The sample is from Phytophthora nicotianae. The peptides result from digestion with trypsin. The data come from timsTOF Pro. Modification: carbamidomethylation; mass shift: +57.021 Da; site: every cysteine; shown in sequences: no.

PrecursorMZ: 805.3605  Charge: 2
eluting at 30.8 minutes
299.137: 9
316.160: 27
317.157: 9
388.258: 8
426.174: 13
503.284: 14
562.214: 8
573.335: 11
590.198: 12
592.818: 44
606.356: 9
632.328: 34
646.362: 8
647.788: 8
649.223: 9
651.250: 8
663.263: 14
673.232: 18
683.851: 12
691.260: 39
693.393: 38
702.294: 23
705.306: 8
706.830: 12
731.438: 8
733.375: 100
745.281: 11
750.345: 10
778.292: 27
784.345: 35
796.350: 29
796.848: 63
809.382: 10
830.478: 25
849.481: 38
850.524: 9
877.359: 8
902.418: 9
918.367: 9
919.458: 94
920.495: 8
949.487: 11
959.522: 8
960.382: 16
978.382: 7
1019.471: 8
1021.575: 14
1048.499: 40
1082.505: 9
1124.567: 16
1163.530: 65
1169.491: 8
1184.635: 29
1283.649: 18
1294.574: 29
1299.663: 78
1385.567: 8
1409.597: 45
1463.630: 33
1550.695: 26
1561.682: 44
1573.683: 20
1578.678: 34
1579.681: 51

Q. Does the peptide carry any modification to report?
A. No.

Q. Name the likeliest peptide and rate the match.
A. SIDMDEWTEDQLK (0.99)

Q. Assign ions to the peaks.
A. y3 388.258; y4 503.284; y5 632.328; y6 733.375; y7 919.458; y8 1048.499; y9 1163.530; y10 1294.574; y10^2+ 647.788; y11 1409.597; y11^2+ 705.306; b5 562.214; b6 691.260; b8 978.382; b8-H2O 960.382; prec-H2O^2+ 796.350; prec-NH3^2+ 796.848
Looks chimeric with: FYDPQEGSILLDGR (2+), giving y5 573.335; y8 830.478; y9 959.522; y11 1184.635; y12 1299.663